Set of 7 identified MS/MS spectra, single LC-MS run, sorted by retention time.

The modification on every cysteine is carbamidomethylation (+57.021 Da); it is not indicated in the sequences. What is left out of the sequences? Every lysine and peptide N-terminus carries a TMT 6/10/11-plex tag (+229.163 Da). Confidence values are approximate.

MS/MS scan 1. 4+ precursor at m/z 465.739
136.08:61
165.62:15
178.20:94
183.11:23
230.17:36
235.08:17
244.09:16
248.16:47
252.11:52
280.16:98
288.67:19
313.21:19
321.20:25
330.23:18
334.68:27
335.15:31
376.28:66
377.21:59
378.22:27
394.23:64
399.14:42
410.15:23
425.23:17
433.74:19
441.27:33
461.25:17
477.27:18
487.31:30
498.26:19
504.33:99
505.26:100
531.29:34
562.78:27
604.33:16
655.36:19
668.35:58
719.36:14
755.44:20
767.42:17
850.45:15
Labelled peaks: 505.26 is b2; 504.33 is y2; 376.28 is y1; 377.21 is b1; 252.11 is int. GGH; 230.17 is cleaved tag; 441.27 is b2-CH4SO; 487.31 is y2-NH3; 378.22 is y5++; 562.78 is y8-NH3++; 321.20 is y3++; 755.44 is y5; 433.74 is y6-H2O++; 655.36 is b4-CH4SO; 498.26 is y7-H2O++; 477.27 is a2; 244.09 is int. EGG; 604.33 is b3; 719.36 is b4
Plausible peptides: {"M(+15.99)QVDQEEGGHQK": "99%"}
Modified residues: oxidation on M1; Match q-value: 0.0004; Order not shown by the fragments: Q5-E7

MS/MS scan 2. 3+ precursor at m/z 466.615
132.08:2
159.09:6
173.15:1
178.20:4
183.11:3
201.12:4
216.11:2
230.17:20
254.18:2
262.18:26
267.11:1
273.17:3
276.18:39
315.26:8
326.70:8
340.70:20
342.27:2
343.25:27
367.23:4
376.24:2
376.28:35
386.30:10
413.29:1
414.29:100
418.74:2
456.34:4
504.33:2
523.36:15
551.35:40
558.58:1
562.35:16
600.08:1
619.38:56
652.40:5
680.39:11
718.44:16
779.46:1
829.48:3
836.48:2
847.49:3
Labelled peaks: 414.29 is b2; 619.38 is y3; 551.35 is b3; 276.18 is b3++; 376.28 is y1; 343.25 is b1; 230.17 is cleaved tag; 340.70 is b4++; 718.44 is y4; 562.35 is y2; 523.36 is a3; 680.39 is b4; 386.30 is a2; 315.26 is a1; 159.09 is Imm-W; 652.40 is a4; 847.49 is y5; 273.17 is y2-NH3++; 829.48 is y5-H2O; 836.48 is b6; 418.74 is b6++; 267.11 is int. HE; 779.46 is b5
Plausible peptides: {"LAHEVGWK": "99%"}
Modified residues: only the fixed ones; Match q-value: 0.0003; Order not shown by the fragments: none

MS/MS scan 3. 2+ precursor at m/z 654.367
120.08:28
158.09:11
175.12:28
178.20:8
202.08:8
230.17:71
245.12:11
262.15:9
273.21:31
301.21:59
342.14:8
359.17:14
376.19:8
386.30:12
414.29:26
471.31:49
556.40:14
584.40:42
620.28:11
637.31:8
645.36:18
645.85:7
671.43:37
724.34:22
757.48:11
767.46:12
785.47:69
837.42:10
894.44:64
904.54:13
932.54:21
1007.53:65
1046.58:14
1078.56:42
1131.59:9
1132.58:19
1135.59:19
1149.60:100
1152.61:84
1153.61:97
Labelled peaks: 230.17 is cleaved tag; 785.47 is b6; 1007.53 is y9; 894.44 is y8; 301.21 is b1; 471.31 is b3; 584.40 is b4; 671.43 is b5; 273.21 is a1; 120.08 is Imm-F; 175.12 is y1; 414.29 is b2; 724.34 is y6; 932.54 is b7; 645.36 is precursor-H2O++; 1046.58 is b8; 556.40 is a4; 359.17 is y3-NH3; 904.54 is a7; 767.46 is b6-H2O; 386.30 is a2; 158.09 is y1-NH3; 757.48 is a6; 620.28 is y5-NH3; 245.12 is y2-NH3; 837.42 is y7; 262.15 is y2; 376.19 is y3; 202.08 is int. SN; 637.31 is y5; 645.85 is precursor-NH3++
Plausible peptides: {"ALGLSNFNSR": "99%"}
Modified residues: only the fixed ones; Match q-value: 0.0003; Order not shown by the fragments: none

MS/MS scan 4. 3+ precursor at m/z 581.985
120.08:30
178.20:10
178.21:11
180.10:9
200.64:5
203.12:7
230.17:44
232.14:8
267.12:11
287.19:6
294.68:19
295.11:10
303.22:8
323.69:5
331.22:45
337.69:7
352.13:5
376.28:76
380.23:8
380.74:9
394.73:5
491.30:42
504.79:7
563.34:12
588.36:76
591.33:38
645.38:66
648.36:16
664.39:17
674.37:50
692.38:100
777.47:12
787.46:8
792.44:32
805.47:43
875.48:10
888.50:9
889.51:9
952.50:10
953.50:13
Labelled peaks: 692.38 is b4; 376.28 is y1; 588.36 is y3; 645.38 is y4; 674.37 is b4-H2O; 331.22 is b1; 230.17 is cleaved tag; 805.47 is b5; 491.30 is y2; 591.33 is b3; 792.44 is y5; 120.08 is Imm-F; 294.68 is y3++; 664.39 is a4; 563.34 is a3; 777.47 is a5; 267.12 is int. M(+15.99)F-CO; 952.50 is b6; 295.11 is int. M(+15.99)F; 875.48 is y6-CH4SO; 889.51 is b6-CH4SO isotope; 888.50 is b6-CH4SO; 787.46 is b5-H2O; 303.22 is a1; 352.13 is int. M(+15.99)FG
Plausible peptides: {"TPYTIM(+15.99)FGPDK": "99%"}
Modified residues: oxidation on M6; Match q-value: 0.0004; Order not shown by the fragments: P2-Y3

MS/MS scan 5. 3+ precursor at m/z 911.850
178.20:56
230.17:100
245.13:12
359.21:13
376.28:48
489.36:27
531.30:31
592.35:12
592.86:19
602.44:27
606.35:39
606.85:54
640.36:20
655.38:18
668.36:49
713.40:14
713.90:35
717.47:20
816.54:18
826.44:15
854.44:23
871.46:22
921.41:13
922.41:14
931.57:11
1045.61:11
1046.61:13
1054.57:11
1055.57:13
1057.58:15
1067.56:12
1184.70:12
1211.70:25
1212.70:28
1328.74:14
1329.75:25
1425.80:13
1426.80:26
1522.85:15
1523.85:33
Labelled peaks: 230.17 is cleaved tag; 606.85 is b6++ isotope; 668.36 is b4; 376.28 is y1; 606.35 is b6++; 531.30 is b3; 1212.70 is b6 isotope; 602.44 is y3; 489.36 is y2; 1211.70 is b6; 854.44 is b5; 640.36 is a4; 717.47 is y4; 816.54 is y5; 1522.85 is y11; 826.44 is a5; 1328.74 is y9; 713.40 is y10++; 359.21 is b1; 1046.61 is y7 isotope; 1425.80 is y10; 1045.61 is y7; 931.57 is y6
Plausible peptides: {"ETAHWKPPPWNDVDILK": "99%"}
Modified residues: only the fixed ones; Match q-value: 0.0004; Order not shown by the fragments: T2-A3, P9-W10

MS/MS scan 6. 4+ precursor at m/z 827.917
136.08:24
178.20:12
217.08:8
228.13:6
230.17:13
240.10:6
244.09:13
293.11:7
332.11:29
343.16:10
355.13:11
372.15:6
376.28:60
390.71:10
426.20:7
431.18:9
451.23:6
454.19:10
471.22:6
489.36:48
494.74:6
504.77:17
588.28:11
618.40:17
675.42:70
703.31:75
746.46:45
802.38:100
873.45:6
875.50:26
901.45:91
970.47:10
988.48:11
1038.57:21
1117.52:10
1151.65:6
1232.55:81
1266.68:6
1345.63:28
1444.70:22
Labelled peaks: 802.38 is b5; 901.45 is b6; 1232.55 is b9; 703.31 is b4; 675.42 is y4; 376.28 is y1; 489.36 is y2; 746.46 is y5; 332.11 is int. SED; 1345.63 is b10; 875.50 is y6; 136.08 is Imm-Y; 1444.70 is b11; 1038.57 is y7; 618.40 is y3; 230.17 is cleaved tag; 244.09 is int. QD; 988.48 is b7; 588.28 is b3; 970.47 is b7-H2O; 343.16 is int. QDV; 1117.52 is b8; 431.18 is int. VSED; 217.08 is int. SE; 293.11 is int. YE; 1266.68 is y9; 372.15 is int. QQD; 873.45 is a6; 228.13 is int. VQ; 471.22 is int. VQQD; 1151.65 is y8
Plausible peptides: {"ENDDVVSEDLVQQDVQDLYEAGELK": "99%"}
Modified residues: only the fixed ones; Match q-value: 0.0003; Order not shown by the fragments: E1-D3, Q12-Q16

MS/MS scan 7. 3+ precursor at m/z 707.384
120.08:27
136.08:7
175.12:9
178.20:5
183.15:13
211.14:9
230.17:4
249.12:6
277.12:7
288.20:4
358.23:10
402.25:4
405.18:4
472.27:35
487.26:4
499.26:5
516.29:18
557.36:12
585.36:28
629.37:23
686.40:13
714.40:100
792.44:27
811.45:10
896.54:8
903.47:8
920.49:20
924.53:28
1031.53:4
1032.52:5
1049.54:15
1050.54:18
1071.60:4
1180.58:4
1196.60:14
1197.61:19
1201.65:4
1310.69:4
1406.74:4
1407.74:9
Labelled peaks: 714.40 is b4; 472.27 is b2; 924.53 is b6; 585.36 is b3; 792.44 is y6; 120.08 is Imm-F; 629.37 is y5; 920.49 is y7; 1197.61 is y9 isotope; 1050.54 is y8 isotope; 516.29 is y4; 1049.54 is y8; 1196.60 is y9; 686.40 is a4; 183.15 is int. PL-CO; 557.36 is a3; 358.23 is b1; 811.45 is b5; 211.14 is int. PL; 175.12 is y1; 896.54 is a6; 903.47 is y7-NH3; 136.08 is Imm-Y; 277.12 is int. FE; 249.12 is int. FE-CO; 499.26 is y4-NH3; 230.17 is cleaved tag; 1310.69 is b9-H2O; 1071.60 is b7; 288.20 is y2; 402.25 is y3; 405.18 is int. FEQ; 1031.53 is y8-H2O; 487.26 is int. EPLF; 1406.74 is y11
Plausible peptides: {"QNLEPLFEQYINNLR": "99%"}
Modified residues: only the fixed ones; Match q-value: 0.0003; Order not shown by the fragments: none

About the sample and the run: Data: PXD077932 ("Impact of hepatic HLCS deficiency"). Taxonomy: Mus musculus. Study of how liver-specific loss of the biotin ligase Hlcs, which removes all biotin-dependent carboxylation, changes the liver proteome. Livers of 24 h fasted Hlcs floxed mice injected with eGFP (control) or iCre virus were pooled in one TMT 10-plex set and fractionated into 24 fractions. Conditions of this sample: run type: fraction series; material: liver; genotype: Hlcs floxed; time: 24 h fasted; tmt mix: eGFP-injected control and iCre-injected Hlcs liver knockout; fraction: 9. Enzyme: trypsin. Recorded with HCD fragmentation (instrument: Orbitrap Fusion Lumos).